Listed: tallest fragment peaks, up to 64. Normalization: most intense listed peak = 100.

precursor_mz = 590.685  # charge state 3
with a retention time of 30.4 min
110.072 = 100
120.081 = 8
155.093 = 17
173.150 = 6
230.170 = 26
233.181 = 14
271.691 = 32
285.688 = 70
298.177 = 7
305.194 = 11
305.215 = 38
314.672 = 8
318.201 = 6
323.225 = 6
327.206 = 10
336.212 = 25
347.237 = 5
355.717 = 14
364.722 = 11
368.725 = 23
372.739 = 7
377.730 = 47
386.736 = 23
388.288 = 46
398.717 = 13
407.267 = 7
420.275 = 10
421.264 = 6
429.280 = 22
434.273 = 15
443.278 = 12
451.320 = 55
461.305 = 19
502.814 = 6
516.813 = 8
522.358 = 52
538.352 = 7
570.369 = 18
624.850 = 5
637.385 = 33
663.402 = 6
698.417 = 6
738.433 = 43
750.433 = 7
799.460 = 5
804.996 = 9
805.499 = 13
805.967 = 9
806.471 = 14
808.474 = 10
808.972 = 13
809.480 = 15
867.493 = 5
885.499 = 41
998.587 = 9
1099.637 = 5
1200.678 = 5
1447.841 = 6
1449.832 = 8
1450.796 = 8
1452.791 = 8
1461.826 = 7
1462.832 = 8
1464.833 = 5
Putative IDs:
  HK[TMTpro]TTIFTDAK[TMTpro] (99%)
Modified residues: a TMTpro tag on K2 and a TMTpro tag on K10
Matched intensity: 57%
Bond coverage: 8 of 9
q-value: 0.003
Labelled peaks: imm(H) (110.07) | b2^2 (285.69) | y1 (451.32) | y2 (522.36) | b4-H2O^2 (377.73) | y4 (738.43) | y5 (885.50) | intact tag (305.22) | y3 (637.39) | b3^2 (336.21) | b4^2 (386.74) | b2 (570.37) | b5-H2O^2 (434.27) | b5^2 (443.28) | b3-H2O^2 (327.21) | y6 (998.59) | imm(F) (120.08) | b6^2 (516.81) | y7 (1099.64) | y8 (1200.68) | y5-H2O (867.49) | b8^2 (624.85)

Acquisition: The sample was sourced from Homo sapiens. The sample: material: cells; health: childhood B cell precursor acute lymphoblastic leukemia; extract: soluble protein after heat treatment; fraction: 55. Enzyme: trypsin. MS instrument: Q Exactive HF | fragmentation: HCD.